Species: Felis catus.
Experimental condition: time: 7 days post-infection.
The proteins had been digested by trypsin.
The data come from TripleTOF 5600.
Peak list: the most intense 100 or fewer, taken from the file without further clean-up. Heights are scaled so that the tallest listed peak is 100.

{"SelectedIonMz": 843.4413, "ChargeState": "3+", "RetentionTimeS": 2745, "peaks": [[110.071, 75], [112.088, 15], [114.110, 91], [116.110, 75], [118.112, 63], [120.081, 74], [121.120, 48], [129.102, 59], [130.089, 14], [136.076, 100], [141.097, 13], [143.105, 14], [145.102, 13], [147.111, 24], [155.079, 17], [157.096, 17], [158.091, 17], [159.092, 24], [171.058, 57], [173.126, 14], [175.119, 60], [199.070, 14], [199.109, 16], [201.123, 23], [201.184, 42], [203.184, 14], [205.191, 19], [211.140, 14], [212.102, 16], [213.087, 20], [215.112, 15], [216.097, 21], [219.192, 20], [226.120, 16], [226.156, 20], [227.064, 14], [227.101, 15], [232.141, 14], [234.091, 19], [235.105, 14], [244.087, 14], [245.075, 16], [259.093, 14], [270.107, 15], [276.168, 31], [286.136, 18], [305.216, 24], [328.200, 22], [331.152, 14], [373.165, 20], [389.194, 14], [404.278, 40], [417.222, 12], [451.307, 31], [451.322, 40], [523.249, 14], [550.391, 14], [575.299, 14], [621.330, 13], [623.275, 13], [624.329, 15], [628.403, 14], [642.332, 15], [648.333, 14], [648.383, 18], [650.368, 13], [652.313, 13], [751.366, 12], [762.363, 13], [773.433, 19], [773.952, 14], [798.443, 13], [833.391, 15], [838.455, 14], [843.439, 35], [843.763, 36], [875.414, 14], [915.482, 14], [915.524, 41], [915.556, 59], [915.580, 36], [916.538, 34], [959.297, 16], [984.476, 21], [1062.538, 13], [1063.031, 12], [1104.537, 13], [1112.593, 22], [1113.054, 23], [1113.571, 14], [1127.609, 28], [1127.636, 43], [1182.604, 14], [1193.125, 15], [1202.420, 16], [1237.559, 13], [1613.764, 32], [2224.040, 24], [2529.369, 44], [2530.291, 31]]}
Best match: [+304.2054]-TSMTEEYRVPDGMVGLIIGR
Estimated confidence: high
Molecular formula: C102[13C]7H182N29[15N]O34S2
Explained intensity: 30%
Backbone bonds with an ion: 7 of 19
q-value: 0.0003
Protein match: K Homology domain-containing protein (KHSRP, A0ABI8ASL3)
Protein positions: 146-165
Measured neutral mass: 2527.302 Da
Order not shown by the fragments: T1-M3, T4-E6, Y7-V9, P10-D11, G12-V14, G15-I18
Ions assigned: imm. R-NH3 112.09, tag reporter 114.11, tag reporter 116.11, tag reporter 118.11, tag reporter 121.12, imm. Y 136.08, y(1)-NH3+ 158.09, y(1)+ 175.12, y(2)-NH3+ 215.11, y(2)+ 232.14, y(3)-NH3+ 328.20, b(3)+ 624.33, y(6)+ 628.40, y(14)++ 773.43, prec+++ 843.44, y(9)+ 915.56, y(11)+ 1127.64, b(11)+ 1613.76